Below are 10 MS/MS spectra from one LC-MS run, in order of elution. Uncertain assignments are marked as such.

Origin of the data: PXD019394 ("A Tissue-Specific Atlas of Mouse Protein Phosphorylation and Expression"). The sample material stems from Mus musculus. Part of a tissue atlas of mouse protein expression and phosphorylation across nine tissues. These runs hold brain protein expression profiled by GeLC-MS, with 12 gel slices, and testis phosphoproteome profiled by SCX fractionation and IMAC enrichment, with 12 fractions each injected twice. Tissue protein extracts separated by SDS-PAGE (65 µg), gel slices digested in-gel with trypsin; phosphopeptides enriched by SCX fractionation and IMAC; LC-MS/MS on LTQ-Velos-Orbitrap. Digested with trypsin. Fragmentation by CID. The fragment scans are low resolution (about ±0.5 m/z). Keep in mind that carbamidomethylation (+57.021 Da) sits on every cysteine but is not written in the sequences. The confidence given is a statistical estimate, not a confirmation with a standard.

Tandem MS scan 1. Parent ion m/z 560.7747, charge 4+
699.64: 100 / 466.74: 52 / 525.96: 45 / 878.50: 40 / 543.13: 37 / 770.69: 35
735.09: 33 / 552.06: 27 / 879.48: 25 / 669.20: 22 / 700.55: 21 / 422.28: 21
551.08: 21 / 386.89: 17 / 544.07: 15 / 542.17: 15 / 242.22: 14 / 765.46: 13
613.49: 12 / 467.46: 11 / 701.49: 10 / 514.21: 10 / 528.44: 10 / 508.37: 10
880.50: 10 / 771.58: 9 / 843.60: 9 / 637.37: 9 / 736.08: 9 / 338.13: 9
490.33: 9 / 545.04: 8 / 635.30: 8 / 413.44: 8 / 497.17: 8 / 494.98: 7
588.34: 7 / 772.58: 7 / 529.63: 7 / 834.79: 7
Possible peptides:
1. RQSESIAAPPVASEDM[+15.9949]DKHR 0.35
Peak identities: b7 2+ (386.89), y3-H2O or b8 2+ (422.28), y12 3+ (466.74), y13 3+ (490.33), y14 3+ (514.21), b5 (588.34), y12 2+ (699.64), y13 2+ (735.09), y14 2+ (770.69), b16 2+ or b8 (843.60)

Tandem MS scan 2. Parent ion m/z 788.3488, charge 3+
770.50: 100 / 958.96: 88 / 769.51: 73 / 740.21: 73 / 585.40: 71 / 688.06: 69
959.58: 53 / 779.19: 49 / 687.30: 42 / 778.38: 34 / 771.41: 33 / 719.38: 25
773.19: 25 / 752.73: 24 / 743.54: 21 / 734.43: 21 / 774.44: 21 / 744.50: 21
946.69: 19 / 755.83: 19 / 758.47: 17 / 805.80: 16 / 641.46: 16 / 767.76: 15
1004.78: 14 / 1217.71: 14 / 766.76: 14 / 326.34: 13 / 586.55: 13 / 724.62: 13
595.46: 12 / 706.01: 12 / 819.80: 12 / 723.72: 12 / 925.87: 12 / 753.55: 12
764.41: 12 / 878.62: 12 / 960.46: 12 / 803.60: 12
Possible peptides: unknown

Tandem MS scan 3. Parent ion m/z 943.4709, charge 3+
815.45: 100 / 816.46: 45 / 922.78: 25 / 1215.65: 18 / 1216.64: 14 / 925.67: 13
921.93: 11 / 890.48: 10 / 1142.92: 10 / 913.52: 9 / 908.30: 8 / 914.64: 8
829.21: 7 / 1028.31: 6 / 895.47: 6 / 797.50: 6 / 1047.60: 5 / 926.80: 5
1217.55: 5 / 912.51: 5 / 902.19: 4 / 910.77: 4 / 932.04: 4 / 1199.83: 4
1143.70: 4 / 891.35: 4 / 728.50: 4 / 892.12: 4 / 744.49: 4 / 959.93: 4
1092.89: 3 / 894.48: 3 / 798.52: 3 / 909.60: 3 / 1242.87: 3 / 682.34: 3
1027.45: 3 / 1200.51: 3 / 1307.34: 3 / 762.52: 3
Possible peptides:
1. SQESLTEHPSEM[+15.9949]LKPAPSISSISQTK 0.90
Peak identities: b8-H2O (894.48), y17 2+ (910.77), b8 (912.51), y10 (1047.60), y21 2+ (1142.92), y12 (1215.65), y12 M+1 (1216.64), y23 2+ (1242.87), y24 2+ (1307.34)

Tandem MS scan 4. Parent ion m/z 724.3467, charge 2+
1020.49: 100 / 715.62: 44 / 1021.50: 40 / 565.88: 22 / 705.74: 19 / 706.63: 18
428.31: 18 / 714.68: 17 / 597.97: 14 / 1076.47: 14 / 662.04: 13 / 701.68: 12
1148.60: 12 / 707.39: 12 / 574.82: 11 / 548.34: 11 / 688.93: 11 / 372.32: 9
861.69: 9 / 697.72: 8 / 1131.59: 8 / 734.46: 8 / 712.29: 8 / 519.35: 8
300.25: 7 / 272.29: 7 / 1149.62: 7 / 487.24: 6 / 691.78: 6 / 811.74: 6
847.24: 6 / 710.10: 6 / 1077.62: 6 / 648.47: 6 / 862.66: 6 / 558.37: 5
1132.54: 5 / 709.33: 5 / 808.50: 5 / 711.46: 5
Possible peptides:
1. WLQPDSYADPQK 0.90
Peak identities: a2 (272.29), b2 (300.25), y3 (372.32), b3 (428.31), y4 (487.24), y5 (558.37), y10-H2O 2+ (565.88), y10 2+ (574.82), b6-H2O (709.33), prec-H2O 2+ (715.62), y7 (808.50), y9 (1020.49), y9 M+1 (1021.50), b9 (1076.47), b9 M+1 (1077.62), y10-NH3 (1131.59), y10-NH3 M+1 (1132.54), y10 (1148.60), y10 M+1 (1149.62)

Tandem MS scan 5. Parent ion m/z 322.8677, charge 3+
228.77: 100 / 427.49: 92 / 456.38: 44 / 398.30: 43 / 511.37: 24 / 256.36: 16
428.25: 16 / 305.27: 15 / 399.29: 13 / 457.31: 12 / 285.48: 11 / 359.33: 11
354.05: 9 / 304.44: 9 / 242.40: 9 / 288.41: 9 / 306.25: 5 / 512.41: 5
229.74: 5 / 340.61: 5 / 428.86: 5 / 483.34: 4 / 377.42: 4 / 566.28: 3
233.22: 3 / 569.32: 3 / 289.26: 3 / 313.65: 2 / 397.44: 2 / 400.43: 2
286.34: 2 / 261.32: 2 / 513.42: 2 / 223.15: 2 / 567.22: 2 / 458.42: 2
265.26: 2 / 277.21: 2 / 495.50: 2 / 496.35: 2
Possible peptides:
1. LFHIPAIR 0.99
Peak identities: y4 2+ (228.77), a2 (233.22), b4 2+ (256.36), y5 2+ or y7 3+ (285.48), y2 (288.41), y6 2+ (354.05), y3 (359.33), b3 (398.30), b3 M+1 (399.29), y7 2+ (427.49), y4 (456.38), y4 M+1 (457.31), b4 (511.37), b4 M+1 (512.41), y5 (569.32)

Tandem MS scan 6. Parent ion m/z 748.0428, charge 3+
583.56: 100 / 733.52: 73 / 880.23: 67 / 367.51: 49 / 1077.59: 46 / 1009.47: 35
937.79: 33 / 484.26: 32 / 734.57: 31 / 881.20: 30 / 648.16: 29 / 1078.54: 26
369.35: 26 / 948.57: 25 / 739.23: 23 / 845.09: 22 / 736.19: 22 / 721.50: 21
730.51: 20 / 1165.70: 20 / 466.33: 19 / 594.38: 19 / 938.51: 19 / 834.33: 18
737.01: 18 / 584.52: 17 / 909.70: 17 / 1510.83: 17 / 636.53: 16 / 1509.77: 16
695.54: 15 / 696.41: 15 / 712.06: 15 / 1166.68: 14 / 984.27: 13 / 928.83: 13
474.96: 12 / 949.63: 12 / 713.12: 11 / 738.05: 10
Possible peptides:
1. QEPEPGPNVEPSFTPPAVPPR 0.90
Peak identities: y7 2+ (367.51), y3 (369.35), b4-H2O (466.33), b9 2+ (474.96), b4 (484.26), y11 2+ (583.56), y6 (636.53), y12 2+ (648.16), y7 (733.52), y7 M+1 (734.57), y17 2+ (880.23), b18 2+ (937.79), b9 (948.57), b9 M+1 (949.63), y19-H2O 2+ (984.27), b10 (1077.59), b10 M+1 (1078.54), y11 (1165.70), y11 M+1 (1166.68), b14 (1509.77), b14 M+1 (1510.83)

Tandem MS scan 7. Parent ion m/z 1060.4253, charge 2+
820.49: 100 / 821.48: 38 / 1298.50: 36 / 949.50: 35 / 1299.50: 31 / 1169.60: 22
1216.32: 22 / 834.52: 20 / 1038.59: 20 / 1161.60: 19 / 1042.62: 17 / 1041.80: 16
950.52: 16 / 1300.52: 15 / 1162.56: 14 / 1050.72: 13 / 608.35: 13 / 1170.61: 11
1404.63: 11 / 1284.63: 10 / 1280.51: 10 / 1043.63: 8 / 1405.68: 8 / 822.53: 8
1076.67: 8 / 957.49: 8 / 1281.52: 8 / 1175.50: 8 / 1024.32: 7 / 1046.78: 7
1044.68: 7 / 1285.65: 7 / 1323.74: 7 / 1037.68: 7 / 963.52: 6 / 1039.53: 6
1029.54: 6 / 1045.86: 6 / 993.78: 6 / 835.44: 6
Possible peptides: no confident match

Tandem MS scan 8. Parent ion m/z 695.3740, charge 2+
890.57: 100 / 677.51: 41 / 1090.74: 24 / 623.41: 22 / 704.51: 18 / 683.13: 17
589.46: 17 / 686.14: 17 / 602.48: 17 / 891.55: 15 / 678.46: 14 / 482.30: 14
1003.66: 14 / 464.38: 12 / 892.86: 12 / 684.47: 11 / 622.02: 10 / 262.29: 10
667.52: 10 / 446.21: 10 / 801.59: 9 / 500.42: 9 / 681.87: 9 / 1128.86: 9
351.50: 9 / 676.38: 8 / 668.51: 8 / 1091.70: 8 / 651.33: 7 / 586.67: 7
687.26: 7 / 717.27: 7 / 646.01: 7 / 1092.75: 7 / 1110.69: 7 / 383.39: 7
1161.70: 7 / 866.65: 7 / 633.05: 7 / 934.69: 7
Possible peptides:
1. VSLSIWDDVLSR 0.99
Peak identities: y2 (262.29), b5-H2O (482.30), b5 (500.42), y5 (589.46), y10 2+ (602.48), y11 2+ (646.01), y6 (704.51), b7 (801.59), y7 (890.57), y7 M+1 (891.55), y8 (1003.66), y9 (1090.74), y9 M+1 (1091.70), b10-H2O (1110.69), b10 (1128.86)

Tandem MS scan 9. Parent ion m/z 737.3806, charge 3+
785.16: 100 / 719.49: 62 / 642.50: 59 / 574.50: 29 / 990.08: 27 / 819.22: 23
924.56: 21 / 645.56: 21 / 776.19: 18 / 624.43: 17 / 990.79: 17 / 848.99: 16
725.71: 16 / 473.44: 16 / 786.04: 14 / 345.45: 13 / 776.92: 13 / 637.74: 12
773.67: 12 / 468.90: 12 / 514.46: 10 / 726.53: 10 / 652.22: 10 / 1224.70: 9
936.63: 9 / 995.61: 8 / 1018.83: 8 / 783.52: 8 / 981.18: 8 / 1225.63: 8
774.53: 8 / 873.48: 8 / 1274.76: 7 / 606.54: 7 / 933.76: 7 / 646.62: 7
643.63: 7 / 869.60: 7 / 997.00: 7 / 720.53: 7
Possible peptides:
1. VTTVLQPCDLFYQATQLGR 0.90
Peak identities: y3 (345.45), y8 2+ (468.90), y4 (473.44), b5 (514.46), y5 (574.50), b6-H2O (624.43), b6 (642.50), b6 M+1 (643.63), y6 (645.56), y6 M+1 (646.62), b12 2+ (719.49), y7 (773.67), y13-H2O 2+ (776.19), b13 2+ (783.52), y13 2+ (785.16), b14 2+ (819.22), y14 2+ (848.99), b15 2+ (869.60), b16-H2O 2+ (924.56), b16 2+ (933.76), y8 (936.63), b17-H2O 2+ (981.18), b17 2+ (990.08), b18 2+ (1018.83), b11 (1274.76)

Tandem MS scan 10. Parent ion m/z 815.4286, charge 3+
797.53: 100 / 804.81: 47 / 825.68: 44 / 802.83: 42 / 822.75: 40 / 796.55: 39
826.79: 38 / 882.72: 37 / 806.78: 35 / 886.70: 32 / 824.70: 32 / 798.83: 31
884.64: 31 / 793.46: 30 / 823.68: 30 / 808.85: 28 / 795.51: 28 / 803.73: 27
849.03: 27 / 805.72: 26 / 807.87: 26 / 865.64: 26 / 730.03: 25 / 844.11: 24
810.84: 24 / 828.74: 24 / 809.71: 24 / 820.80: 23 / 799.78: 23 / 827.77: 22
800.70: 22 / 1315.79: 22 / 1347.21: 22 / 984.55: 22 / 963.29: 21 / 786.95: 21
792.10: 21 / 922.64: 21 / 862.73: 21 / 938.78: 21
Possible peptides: not identified